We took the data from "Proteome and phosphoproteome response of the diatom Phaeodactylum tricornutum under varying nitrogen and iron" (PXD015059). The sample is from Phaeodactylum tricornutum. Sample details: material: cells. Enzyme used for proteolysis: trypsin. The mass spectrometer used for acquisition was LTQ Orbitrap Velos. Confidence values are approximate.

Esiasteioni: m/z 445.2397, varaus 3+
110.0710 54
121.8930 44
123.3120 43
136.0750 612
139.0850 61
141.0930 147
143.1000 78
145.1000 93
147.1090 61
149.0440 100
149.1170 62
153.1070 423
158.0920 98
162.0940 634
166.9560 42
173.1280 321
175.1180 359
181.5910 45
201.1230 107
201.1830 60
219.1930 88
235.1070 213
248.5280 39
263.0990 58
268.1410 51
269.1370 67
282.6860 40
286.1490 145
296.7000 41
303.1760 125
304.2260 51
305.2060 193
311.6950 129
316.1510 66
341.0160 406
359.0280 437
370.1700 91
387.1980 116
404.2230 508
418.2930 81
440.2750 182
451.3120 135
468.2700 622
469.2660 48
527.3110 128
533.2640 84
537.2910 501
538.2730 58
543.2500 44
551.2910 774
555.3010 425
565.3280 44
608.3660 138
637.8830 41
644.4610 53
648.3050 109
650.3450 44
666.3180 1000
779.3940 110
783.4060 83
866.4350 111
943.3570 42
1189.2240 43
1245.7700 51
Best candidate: [iTRAQ8plex]-YSLDFTQR
Confidence in the match: 99%
Mods: an iTRAQ 8-plex tag on the N-terminus | Cleavages seen: 7 of 7 | Protein match: Argininosuccinate synthase (PTTT1_LOCUS7083, A0A8J9SPG7) | Protein positions: 338-345 | Residues the ladder does not order: none
Fragment assignments: 666.32 (y5); 551.29 (y4); 468.27 (b1); 136.08 (Y immonium); 404.22 (y3); 537.29 (b2-18); 555.30 (b2); 175.12 (y1); 173.13 (SL-28 internal); 235.11 (DF-28 internal); 440.28 (a1); 286.15 (y2-17); 527.31 (a2); 303.18 (y2); 387.20 (y3-17); 866.44 (y7); 779.39 (y6); 648.31 (y5-18); 201.12 (SL internal); 158.09 (y1-17); 783.41 (b4); 316.15 (SLD internal); 263.10 (DF internal)